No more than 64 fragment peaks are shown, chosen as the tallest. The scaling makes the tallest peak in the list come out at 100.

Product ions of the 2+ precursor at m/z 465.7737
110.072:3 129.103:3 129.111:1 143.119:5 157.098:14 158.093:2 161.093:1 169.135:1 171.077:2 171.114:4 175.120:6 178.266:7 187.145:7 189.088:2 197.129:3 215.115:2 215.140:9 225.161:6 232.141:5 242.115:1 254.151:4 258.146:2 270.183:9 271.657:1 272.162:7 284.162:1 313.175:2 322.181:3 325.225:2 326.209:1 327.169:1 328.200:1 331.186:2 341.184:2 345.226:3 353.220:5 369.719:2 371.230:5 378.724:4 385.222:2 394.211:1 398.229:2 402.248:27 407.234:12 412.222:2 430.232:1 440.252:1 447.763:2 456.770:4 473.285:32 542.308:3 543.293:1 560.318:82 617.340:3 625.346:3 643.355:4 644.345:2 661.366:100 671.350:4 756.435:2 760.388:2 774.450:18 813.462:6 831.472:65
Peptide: VGLTSAGLGR (very high)
Theoretical neutral mass: 929.5294 Da; Precursor error: +3.7 ppm; Explained intensity: 90%; Cleavages seen: 9 of 9; From protein: Beta-D-glucoside glucohydrolase (RHE_PD00043, Q8KKX3); Residues whose order the peaks leave open: none
Matched peaks:
  129.10 a2
  143.12 internal-GL-CO
  157.10 b2
  158.09 y1-NH3
  161.09 internal-TS-CO
  171.08 internal-TS-H2O
  171.11 internal-GL
  175.12 y1
  187.15 internal-LT-CO
  189.09 internal-TS
  197.13 internal-LT-H2O
  215.12 y2-NH3
  215.14 internal-LT
  232.14 y2
  254.15 internal-GLT-H2O
  270.18 b3
  271.66 y6-H2O 2+
  272.16 internal-GLT
  322.18 y7-H2O 2+
  328.20 y3-NH3
  331.19 y7 2+
  345.23 y3
  353.22 b4-H2O
  371.23 b4
  378.72 y8-H2O 2+
  385.22 y4-NH3
  402.25 y4
  407.23 y9-H2O 2+
  440.25 b5-H2O
  456.77 parent-H2O 2+
  473.29 y5
  542.31 y6-H2O
  543.29 y6-NH3
  560.32 y6
  643.36 y7-H2O
  644.35 y7-NH3
  661.37 y7
  756.44 b9
  774.45 y8
  813.46 y9-H2O
  831.47 y9

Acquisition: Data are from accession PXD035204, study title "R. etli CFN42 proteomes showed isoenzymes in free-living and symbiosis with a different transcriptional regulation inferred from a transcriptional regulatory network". Species of origin: Rhizobium etli CFN 42. Recorded for this sample: strain: CFN42; material: bacteroids from root nodules; setting: symbiosis with Phaseolus vulgaris; time: 18 days post-inoculation. The proteins underwent trypsin digestion. Peptides were fragmented with HCD and the spectra were recorded on LTQ.